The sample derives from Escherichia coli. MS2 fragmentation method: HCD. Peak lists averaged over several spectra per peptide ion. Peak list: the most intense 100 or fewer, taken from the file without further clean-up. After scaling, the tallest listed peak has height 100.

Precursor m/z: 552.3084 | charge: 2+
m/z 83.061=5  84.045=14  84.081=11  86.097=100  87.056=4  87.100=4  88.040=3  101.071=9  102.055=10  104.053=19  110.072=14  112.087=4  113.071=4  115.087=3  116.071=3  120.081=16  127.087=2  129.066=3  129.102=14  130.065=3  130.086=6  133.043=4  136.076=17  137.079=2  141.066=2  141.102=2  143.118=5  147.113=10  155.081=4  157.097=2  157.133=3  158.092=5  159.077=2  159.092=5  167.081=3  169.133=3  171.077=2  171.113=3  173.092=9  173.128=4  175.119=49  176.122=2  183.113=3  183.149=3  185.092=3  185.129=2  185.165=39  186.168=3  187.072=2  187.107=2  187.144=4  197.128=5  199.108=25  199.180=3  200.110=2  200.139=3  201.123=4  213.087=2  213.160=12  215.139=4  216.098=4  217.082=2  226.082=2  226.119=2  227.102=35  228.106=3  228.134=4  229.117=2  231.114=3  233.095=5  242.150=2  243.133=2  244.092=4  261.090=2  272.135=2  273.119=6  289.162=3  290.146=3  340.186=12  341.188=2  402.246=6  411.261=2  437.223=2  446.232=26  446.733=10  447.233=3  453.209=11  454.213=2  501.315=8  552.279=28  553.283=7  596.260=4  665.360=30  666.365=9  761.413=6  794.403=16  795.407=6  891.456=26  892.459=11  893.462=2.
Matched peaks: 175.119 = y1 +R | 290.146 = y2 +D | 453.209 = y3 +Y | 665.360 = y5 +LV | 794.403 = y6 +E | 891.456 = y7 +P | 446.232 = y7++ | 213.160 = b2 +IV | 158.092 = y1-NH3 | 272.135 = y2-H2O | 273.119 = y2-NH3 | 437.223 = y7-H2O++ | 185.165 = a2 | 169.133 = VP-CO internal | 197.128 = VP internal | 199.108 = PE-CO internal | 215.139 = EL-CO internal | 227.102 = PE internal | 243.133 = EL internal | 340.186 = PEL internal | 84.045 = immonium E-H2O | 86.097 = immonium L/I | 88.040 = immonium D | 102.055 = immonium E | 112.087 = immonium R-NH3 | 136.076 = immonium Y | 87.100 = immonium L/I 13C | 137.079 = immonium Y 13C | 176.122 = y1 13C | 186.168 = a2 13C | 200.110 = PE-CO internal 13C | 228.106 = PE internal 13C | 341.188 = PEL internal 13C | 446.733 = y7++ 13C | 447.233 = y7++ 13C2 | 454.213 = y3 13C | 666.365 = y5 13C | 795.407 = y6 13C | 892.459 = y7 13C | 893.462 = y7 13C2
Assignment: IVPELVYDR
Estimated confidence: very high, 99%
Alternative assignments: nothing close
Elemental formula: C51H82N12O15; Calculated mass: 1102.6023 Da; Explained intensity: 63%; Source protein: Bifunctional protein Aas (aas, P31119); Taxon: Escherichia coli